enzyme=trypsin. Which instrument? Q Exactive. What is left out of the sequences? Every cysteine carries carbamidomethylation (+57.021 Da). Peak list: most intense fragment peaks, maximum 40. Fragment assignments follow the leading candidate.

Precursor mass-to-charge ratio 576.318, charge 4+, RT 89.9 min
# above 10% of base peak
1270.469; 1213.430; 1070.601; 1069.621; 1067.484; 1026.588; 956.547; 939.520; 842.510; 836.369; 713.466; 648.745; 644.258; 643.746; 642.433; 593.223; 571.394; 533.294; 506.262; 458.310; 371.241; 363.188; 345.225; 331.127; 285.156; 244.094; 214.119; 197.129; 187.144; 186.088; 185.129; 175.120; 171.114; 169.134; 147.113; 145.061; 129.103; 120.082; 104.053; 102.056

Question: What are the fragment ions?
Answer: 175.120 y1 +R; 345.225 y3 +AV; 458.310 y4 +L; 571.394 y5 +L; 642.433 y6 +A; 713.466 y7 +A; 842.510 y8 +E; 956.547 y9 +N; 506.262 b5; 836.369 b9; 939.520 y9-NH3; 197.129 b2-H2O; 187.144 a2; 145.061 SG internal; 171.114 AV internal; 185.129 LA internal; 186.088 AN internal; 214.119 NV internal; 244.094 NE internal; 285.156 ANV internal; 331.127 SGAD internal; 102.056 immonium E; 120.082 immonium F

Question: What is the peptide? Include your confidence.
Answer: ITSGFSGADLANVINEAALLAVR
Confidence: firm, 99%
Runners-up: nothing close

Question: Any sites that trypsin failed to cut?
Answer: No missed sites.